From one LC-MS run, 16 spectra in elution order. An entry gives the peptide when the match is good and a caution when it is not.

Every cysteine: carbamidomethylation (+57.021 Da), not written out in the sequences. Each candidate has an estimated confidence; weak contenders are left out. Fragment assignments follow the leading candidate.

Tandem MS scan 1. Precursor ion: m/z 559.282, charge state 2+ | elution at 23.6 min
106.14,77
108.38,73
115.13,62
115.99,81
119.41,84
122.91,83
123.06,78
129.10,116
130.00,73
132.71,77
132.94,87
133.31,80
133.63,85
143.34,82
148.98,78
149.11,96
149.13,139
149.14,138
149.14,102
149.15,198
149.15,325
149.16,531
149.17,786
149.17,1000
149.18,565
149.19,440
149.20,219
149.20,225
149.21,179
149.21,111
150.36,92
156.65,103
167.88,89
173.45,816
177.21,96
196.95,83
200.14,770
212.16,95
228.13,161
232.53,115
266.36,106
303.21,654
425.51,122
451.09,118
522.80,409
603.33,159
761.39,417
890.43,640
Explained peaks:
200.14	a2
228.13	b2
303.21	y2
603.33	y6
761.39	y8
890.43	y9
Sequence: NIEGTAGGDKR
Confidence: good
Backbone bonds with an ion: 4 of 10 | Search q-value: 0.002

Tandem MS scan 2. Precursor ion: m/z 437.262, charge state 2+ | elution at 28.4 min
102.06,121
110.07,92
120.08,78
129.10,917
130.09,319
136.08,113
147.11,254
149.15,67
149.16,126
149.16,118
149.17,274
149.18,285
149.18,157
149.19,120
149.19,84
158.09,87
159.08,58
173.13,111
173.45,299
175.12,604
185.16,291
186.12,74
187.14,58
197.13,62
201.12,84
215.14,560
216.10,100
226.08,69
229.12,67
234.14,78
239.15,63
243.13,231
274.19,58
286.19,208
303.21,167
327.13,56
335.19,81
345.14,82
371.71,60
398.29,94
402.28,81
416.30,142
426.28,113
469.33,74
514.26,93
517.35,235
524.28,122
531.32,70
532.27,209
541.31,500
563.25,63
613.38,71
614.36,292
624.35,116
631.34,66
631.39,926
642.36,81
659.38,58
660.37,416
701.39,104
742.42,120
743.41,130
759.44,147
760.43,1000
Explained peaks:
102.06	E immonium
158.09	y1-NH3
175.12	y1
215.14	a2
216.10	int(NT)
243.13	b2
286.19	y2-NH3
303.21	y2
327.13	int(ENT-H2O)
345.14	int(ENT)
371.71	y6-H2O²⁺
398.29	y3-H2O
416.30	y3
517.35	y4
613.38	y5-H2O
614.36	y5-NH3
631.39	y5
742.42	y6-H2O
743.41	y6-NH3
760.43	y6
Sequence: IENTLKR
Confidence: firm
Backbone bonds with an ion: 6 of 6 | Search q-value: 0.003

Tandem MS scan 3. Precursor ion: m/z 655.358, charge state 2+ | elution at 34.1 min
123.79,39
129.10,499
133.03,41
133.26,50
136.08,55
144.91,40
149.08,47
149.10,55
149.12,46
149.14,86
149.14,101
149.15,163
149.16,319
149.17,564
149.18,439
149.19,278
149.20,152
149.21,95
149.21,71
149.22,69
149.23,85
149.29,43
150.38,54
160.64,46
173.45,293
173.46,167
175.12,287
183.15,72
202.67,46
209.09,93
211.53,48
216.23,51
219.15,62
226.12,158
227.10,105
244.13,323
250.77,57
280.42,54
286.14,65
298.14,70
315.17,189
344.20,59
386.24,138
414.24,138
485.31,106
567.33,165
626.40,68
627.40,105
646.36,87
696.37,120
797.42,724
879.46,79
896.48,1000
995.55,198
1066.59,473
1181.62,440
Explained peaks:
136.08	Y immonium
175.12	y1
226.12	b2-H2O
227.10	b2-NH3
244.13	b2
286.14	int(DAV)
298.14	b3-NH3
315.17	b3
386.24	a4
414.24	b4
567.33	y4
646.36	p-H2O²⁺
696.37	y5
797.42	y6
879.46	y7-NH3
896.48	y7
995.55	y8
1066.59	y9
1181.62	y10
Sequence: KDAVVTETYKR
Confidence: firm
Backbone bonds with an ion: 8 of 10 | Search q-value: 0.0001

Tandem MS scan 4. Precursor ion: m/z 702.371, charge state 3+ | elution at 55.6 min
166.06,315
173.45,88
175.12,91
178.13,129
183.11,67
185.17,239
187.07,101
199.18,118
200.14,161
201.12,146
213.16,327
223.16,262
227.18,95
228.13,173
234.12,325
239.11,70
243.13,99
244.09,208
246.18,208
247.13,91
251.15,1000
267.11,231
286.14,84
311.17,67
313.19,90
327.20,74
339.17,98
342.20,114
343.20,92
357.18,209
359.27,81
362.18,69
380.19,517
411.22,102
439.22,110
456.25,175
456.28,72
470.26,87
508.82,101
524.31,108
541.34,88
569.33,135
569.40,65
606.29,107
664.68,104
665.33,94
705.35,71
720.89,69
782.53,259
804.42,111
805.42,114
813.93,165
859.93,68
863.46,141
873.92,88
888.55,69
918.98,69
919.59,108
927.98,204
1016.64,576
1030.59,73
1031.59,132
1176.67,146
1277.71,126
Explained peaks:
185.17	int(IV-CO)
187.07	int(GE)
199.18	int(II-CO)
213.16	int(IV)
223.16	a2
227.18	int(II)
239.11	int(HE-CO)
246.18	y2
251.15	b2
267.11	int(HE)
286.14	int(EVG)
359.27	y3
362.18	b3-H2O
380.19	b3
508.82	y9²⁺
569.40	y5
664.68	y17³⁺
665.33	b6
720.89	y12²⁺
782.53	y7
805.42	y14-NH3²⁺
813.93	y14²⁺
863.46	y15²⁺
873.92	b15²⁺
918.98	y16-H2O²⁺
919.59	y8
927.98	y16²⁺
1016.64	y9
1176.67	y10
1277.71	y11
Sequence: LHEVGEYTCPHGRPIIVK
Confidence: firm
Backbone bonds with an ion: 13 of 17 | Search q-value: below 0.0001

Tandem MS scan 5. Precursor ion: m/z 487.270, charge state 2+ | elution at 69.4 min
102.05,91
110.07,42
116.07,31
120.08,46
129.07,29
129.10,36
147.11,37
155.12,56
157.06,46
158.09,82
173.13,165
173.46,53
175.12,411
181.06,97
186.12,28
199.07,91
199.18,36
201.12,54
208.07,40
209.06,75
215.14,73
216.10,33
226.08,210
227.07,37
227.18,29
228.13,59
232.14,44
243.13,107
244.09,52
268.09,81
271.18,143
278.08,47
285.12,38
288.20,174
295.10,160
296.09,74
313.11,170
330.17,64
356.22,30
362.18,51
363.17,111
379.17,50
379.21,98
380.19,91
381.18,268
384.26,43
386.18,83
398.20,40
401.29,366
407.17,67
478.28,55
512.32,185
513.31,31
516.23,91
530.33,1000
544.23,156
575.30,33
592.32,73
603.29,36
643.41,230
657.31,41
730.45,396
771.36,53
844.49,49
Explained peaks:
102.05	a1
158.09	y1-NH3
173.13	int(SI-CO)
175.12	y1
199.18	int(LL-CO)
201.12	int(SI)
215.14	int(IE-CO)
216.10	a2
226.08	b2-H2O
227.07	b2-NH3
227.18	int(LL)
243.13	int(IE)
244.09	b2
271.18	y2-NH3
288.20	y2
313.11	b3-H2O
330.17	int(SIE)
356.22	int(IEL)
384.26	y3-NH3
401.29	y3
512.32	y4-H2O
513.31	y4-NH3
530.33	y4
643.41	y5
730.45	y6
844.49	y7
Sequence: ENSIELLR
Confidence: firm
Backbone bonds with an ion: 7 of 7 | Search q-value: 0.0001

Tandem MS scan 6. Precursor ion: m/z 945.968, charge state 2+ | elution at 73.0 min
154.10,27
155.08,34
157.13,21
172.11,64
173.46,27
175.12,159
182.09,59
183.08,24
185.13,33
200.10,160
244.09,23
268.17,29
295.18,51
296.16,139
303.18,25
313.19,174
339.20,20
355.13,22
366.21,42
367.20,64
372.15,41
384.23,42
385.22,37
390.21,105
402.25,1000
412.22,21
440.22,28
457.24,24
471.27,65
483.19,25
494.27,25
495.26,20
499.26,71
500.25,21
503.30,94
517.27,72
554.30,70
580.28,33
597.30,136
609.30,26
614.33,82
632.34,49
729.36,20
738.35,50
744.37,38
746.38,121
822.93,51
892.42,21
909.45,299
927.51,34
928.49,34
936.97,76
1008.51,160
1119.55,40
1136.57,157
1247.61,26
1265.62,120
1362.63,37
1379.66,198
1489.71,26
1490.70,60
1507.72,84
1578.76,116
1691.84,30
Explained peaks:
157.13	int(AL-CO)
172.11	a2
175.12	y1
182.09	b2-H2O
183.08	b2-NH3
185.13	int(AL)
200.10	b2
244.09	int(NE)
295.18	b3-H2O
296.16	b3-NH3
303.18	y2
313.19	b3
366.21	b4-H2O
367.20	b4-NH3
372.15	int(QNE)
384.23	b4
390.21	y3
494.27	b5-H2O
495.26	b5-NH3
503.30	y4
609.30	b6-NH3
614.33	y5-H2O
632.34	y5
729.36	y6-NH3
738.35	b7-NH3
746.38	y6
892.42	y7-NH3
909.45	y7
936.97	p-H2O²⁺
1008.51	y8
1119.55	y9-NH3
1136.57	y9
1247.61	y10-H2O
1265.62	y10
1362.63	y11-NH3
1379.66	y11
1489.71	y12-H2O
1490.70	y12-NH3
1507.72	y12
1578.76	y13
1691.84	y14
Sequence: QALAQNEQVYNELSQR
Confidence: firm
Backbone bonds with an ion: 14 of 15 | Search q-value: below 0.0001

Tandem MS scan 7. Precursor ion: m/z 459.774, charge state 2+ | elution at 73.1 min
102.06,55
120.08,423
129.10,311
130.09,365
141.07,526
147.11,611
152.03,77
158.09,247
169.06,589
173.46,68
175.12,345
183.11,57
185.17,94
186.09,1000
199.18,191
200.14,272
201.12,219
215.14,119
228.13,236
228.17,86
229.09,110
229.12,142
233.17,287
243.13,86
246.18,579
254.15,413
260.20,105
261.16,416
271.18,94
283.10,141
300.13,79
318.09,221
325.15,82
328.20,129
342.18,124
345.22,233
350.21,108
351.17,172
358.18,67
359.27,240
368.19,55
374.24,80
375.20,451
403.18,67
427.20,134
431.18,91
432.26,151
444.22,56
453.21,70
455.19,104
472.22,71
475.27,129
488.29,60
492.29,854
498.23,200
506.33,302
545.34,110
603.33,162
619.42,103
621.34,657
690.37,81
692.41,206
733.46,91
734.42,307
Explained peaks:
120.08	F immonium
129.10	y1-H2O
130.09	y1-NH3
147.11	y1
158.09	a2
169.06	b2-NH3
186.09	b2
228.17	y2-H2O
246.18	y2
283.10	b3-NH3
300.13	b3
342.18	int(NNL)
359.27	y3
374.24	int(LFI)
375.20	int(NLF)
488.29	int(NLFI)
506.33	y4
619.42	y5
733.46	y6
Sequence: ANNLFIVK
Confidence: firm
Backbone bonds with an ion: 6 of 7 | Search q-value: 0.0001
Probable second peptide in the scan: ANIEFGLR [z=2] - y1 175.12, y3 345.22, y4 492.29, y5 621.34, y6 734.42

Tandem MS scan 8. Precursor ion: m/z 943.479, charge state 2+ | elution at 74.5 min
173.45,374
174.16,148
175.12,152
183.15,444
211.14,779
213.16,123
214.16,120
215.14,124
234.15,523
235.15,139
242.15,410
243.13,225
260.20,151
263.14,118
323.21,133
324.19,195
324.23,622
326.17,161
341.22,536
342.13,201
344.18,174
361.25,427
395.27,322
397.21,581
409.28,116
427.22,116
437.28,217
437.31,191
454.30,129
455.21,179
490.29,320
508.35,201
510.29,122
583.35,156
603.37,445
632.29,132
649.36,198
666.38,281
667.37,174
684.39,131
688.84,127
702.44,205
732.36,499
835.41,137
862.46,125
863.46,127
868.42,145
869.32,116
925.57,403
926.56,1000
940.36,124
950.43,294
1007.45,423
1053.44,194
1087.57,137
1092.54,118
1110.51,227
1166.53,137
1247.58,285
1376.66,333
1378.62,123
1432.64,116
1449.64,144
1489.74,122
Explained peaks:
183.15	a2
211.14	b2
234.15	y2
324.23	b3
395.27	int(PIIA)
397.21	y3
437.31	b4
508.35	b5
510.29	y4
688.84	b12²⁺
1110.51	y9
1376.66	b12
1378.62	y11
1449.64	y12
1489.74	b13
Sequence: LPIIAMHNQNDEIYSK
Confidence: firm
Backbone bonds with an ion: 8 of 15 | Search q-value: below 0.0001

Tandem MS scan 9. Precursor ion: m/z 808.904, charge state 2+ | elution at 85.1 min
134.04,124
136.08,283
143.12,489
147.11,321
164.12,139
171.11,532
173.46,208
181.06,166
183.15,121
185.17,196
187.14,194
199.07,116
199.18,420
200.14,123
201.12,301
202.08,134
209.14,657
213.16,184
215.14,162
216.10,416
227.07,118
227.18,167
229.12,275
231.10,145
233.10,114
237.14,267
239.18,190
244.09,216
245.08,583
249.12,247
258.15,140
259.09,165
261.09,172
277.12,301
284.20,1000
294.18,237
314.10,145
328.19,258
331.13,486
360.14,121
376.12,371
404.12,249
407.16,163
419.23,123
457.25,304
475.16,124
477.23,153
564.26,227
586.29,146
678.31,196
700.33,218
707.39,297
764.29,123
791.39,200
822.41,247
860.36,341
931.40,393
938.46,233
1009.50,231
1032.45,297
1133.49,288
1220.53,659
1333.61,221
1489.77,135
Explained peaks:
136.08	Y immonium
143.12	a2
147.11	y1
171.11	b2
284.20	b3
294.18	y2
404.12	int(CNE)
407.16	int(NEY)
457.25	y3
475.16	int(ACNE)
586.29	y4
700.33	y5
860.36	y6
931.40	y7
1032.45	y8
1133.49	y9
1220.53	y10
1333.61	y11
Sequence: GIIISTTACNEYFK
Confidence: firm
Backbone bonds with an ion: 12 of 13 | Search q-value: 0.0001

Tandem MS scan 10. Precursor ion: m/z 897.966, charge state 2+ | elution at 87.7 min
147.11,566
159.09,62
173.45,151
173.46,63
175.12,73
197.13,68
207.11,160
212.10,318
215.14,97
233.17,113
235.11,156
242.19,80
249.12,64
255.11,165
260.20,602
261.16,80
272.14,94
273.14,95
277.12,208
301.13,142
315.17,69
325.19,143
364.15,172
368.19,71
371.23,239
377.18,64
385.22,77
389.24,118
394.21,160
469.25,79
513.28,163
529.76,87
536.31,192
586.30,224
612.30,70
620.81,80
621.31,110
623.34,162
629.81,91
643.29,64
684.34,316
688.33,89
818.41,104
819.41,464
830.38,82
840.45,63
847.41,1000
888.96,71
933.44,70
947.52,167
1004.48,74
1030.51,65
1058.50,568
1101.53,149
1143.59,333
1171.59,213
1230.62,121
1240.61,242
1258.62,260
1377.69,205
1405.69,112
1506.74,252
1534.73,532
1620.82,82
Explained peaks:
147.11	y1
207.11	int(SF-CO)
212.10	int(PN)
235.11	int(SF)
242.19	y2-H2O
249.12	int(FE-CO)
255.11	b2-NH3
260.20	y2
272.14	b2
277.12	int(FE)
315.17	int(NLS)
325.19	int(PNL)
364.15	int(SFE)
368.19	b3-NH3
371.23	y3-H2O
385.22	b3
389.24	y3
513.28	b4
529.76	b9²⁺
536.31	y4
586.30	b10²⁺
620.81	b11-H2O²⁺
621.31	b11-NH3²⁺
623.34	y5
629.81	b11²⁺
684.34	b6
688.33	int(PNLSFE)
819.41	a7
830.38	b7-NH3
847.41	b7
888.96	p-NH3²⁺
947.52	y8
1030.51	a9
1058.50	b9
1143.59	a10
1171.59	b10
1230.62	a11
1240.61	b11-H2O
1258.62	b11
1377.69	a12
1405.69	b12
1506.74	a13
1534.73	b13
Sequence: DRLQGNYPNLSFEIK picked at isotope +1
Confidence: good
Backbone bonds with an ion: 11 of 14

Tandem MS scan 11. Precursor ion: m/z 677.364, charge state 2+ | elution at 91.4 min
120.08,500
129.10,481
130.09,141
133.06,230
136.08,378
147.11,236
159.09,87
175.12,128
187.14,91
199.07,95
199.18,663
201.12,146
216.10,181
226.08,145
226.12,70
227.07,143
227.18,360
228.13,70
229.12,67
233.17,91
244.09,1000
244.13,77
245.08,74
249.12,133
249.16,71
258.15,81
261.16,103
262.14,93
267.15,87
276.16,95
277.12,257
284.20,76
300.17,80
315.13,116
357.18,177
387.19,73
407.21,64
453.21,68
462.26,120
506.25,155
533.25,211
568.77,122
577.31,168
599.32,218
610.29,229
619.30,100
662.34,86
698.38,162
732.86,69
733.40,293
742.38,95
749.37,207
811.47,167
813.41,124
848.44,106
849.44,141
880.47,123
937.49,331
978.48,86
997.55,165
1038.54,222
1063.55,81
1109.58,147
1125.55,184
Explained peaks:
129.10	y1-H2O
130.09	y1-NH3
147.11	y1
159.09	W immonium
216.10	a2
226.08	b2-H2O
227.07	b2-NH3
244.09	b2
244.13	y2-H2O
262.14	y2
357.18	b3
453.21	int(HSID)
462.26	y4
599.32	y5
698.38	y6
811.47	y7
997.55	y8
Sequence: DQLWLVHSIDK
Confidence: tentative
Not ruled out: DQLWIVHSIDK (tentative)
Probable second peptide in the scan: ILFEVSGVTEEK [z=2] - b2 227.18, y2 276.16, y4 506.25, y6 662.34, y7 749.37, y8 848.44

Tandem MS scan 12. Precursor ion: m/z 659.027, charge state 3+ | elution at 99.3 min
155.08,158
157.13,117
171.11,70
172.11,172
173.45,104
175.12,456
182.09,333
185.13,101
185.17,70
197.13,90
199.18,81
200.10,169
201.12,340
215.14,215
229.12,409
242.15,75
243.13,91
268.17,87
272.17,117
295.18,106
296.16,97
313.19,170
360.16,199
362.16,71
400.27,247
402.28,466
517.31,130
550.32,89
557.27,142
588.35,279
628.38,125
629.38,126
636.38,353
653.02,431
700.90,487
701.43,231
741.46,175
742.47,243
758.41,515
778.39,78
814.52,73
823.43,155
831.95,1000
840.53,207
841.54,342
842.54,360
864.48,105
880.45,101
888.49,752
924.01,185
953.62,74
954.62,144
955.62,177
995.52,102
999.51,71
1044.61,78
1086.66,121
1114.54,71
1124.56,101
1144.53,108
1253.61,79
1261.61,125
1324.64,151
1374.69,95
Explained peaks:
157.13	int(AI-CO)
172.11	a2
175.12	y1
182.09	b2-H2O
185.13	int(AI)
197.13	int(TI-H2O)
200.10	b2
215.14	int(TI)
295.18	b3-H2O
296.16	b3-NH3
313.19	b3
402.28	y3
517.31	y4
557.27	b5-H2O
588.35	y5
636.38	y11²⁺
653.02	p-H2O³⁺
700.90	y12²⁺
701.43	y6
758.41	y13²⁺
778.39	b14-H2O²⁺
814.52	y7
823.43	y14-NH3²⁺
831.95	y14²⁺
888.49	y15²⁺
924.01	y16²⁺
1044.61	y9
1144.53	b10-NH3
Sequence: QAIFDEARETILADVKR
Confidence: firm
Backbone bonds with an ion: 13 of 16 | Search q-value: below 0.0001

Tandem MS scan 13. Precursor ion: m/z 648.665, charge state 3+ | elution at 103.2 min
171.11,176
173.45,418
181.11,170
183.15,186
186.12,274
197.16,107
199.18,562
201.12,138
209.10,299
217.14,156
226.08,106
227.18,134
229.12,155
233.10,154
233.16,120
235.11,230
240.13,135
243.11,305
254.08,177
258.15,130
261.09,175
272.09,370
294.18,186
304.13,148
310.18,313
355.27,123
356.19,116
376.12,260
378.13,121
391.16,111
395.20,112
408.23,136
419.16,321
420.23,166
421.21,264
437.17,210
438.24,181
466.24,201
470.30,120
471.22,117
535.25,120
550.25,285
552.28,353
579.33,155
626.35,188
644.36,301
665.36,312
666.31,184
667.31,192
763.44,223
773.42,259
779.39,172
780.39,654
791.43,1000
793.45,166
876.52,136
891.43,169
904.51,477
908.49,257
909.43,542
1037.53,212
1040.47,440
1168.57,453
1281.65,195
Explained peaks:
310.18	y2
355.27	b3
356.19	int(LNQ)
376.12	int(MED)
420.23	y3-H2O
421.21	y3-NH3
437.17	int(DSSF)
438.24	y3
470.30	b4
471.22	int(DLNQ)
535.25	y4-NH3
552.28	y4
626.35	b6-H2O
644.36	b6
665.36	y5
763.44	a7
773.42	b7-H2O
780.39	y6
791.43	b7
876.52	a8
891.43	y7-H2O
904.51	b8
909.43	y7
1040.47	y8
Sequence: KLIDSSFIMEDLNQYK
Confidence: firm
Backbone bonds with an ion: 11 of 15 | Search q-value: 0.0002
Probable second peptide in the scan: LGSIHAPIGKVDFDLDKIEENFK [z=4] - b2 171.11, b3 258.15, y2 294.18, y3 408.23, b6 579.33, y5 666.31, y6 779.39

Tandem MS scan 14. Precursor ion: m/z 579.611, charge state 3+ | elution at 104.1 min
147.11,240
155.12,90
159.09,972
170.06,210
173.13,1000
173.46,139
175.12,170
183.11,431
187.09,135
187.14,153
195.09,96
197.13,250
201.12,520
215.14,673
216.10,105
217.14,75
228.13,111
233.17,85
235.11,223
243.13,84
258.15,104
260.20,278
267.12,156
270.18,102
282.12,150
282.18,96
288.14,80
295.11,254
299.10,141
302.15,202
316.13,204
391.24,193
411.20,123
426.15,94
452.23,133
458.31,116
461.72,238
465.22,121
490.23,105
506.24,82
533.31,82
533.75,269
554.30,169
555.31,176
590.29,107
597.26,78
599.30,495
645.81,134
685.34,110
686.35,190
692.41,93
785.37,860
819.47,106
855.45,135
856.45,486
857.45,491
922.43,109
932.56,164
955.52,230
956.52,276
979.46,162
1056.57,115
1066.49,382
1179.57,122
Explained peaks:
159.09	W immonium
175.12	y1
215.14	a2
243.13	b2
258.15	int(ISG)
282.12	int(SGH)
411.20	b3-H2O
452.23	y3
461.72	y6²⁺
490.23	y7²⁺
533.75	y8²⁺
590.29	y9²⁺
599.30	y4
645.81	y10-H2O²⁺
785.37	y5
922.43	y6
979.46	y7
1066.49	y8
1179.57	y9
Sequence: ELWEISGHWFNYR
Confidence: firm
Backbone bonds with an ion: 9 of 12 | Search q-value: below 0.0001

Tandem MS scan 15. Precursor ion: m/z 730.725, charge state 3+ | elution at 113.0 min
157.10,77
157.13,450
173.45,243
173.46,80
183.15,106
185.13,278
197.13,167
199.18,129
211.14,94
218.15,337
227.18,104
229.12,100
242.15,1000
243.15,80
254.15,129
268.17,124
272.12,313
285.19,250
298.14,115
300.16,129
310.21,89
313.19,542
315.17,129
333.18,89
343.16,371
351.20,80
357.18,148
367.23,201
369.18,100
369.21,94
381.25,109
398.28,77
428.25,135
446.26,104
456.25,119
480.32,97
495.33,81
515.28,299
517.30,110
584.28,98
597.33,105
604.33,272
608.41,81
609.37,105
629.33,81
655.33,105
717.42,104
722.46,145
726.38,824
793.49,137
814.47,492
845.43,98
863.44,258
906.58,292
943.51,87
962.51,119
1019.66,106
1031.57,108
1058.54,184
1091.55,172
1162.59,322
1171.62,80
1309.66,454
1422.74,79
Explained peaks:
157.10	int(GV)
157.13	int(LA-CO)
185.13	int(LA)
218.15	y2
229.12	int(EV)
242.15	b3
272.12	int(GVD)
285.19	a4
298.14	int(PAE)
300.16	int(DAI)
313.19	b4
315.17	y6²⁺
343.16	int(GVDA)
369.18	int(PAEA)
515.28	y5
629.33	y6
655.33	y12²⁺
726.38	y7
845.43	y8-H2O
863.44	y8
962.51	y9
1091.55	y10
1162.59	y11
1309.66	y12
1422.74	y13
Sequence: AGLAIGVDAIFAEVHPNPAEAK
Confidence: firm
Backbone bonds with an ion: 12 of 21 | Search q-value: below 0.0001

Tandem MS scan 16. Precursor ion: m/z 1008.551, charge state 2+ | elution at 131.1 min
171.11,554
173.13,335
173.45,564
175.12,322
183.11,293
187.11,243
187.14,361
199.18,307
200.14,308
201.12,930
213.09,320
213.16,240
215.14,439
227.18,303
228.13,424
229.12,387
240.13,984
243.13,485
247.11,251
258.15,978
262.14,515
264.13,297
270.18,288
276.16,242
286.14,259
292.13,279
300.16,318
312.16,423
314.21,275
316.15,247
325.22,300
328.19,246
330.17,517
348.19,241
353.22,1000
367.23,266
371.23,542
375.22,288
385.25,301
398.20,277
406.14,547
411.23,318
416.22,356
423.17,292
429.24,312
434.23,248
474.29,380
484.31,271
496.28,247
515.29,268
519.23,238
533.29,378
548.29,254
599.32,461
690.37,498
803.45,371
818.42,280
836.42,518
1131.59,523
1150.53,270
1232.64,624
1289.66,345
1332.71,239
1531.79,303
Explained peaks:
187.11	b2
240.13	b3-H2O
258.15	b3
276.16	y2
398.20	b5-H2O
416.22	b5
434.23	y4
515.29	b6
533.29	y5
818.42	y8
1289.66	y13
Sequence: VSASAVLVLDATAGVEVGTEK
Confidence: good
Backbone bonds with an ion: 9 of 20 | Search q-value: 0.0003
Probable second peptide in the scan: AVSLIAEVTGGDVLSEVIDK [z=2] - b2 171.11, y2 262.14, b4 371.23, y3 375.22, y4 474.29, b5 484.31, y6 690.37, y7 803.45, y11 1131.59, y12 1232.64, y15 1531.79

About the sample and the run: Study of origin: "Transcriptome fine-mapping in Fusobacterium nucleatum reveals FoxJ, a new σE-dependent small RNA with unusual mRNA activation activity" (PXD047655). Biological source: Fusobacterium nucleatum subsp. nucleatum ATCC 23726. Experimental condition: strain: ATCC 23726; material: cells; genome: NZ_CP028109.1. The protease here was trypsin. The instrument was Orbitrap Fusion, and the fragmentation method was HCD.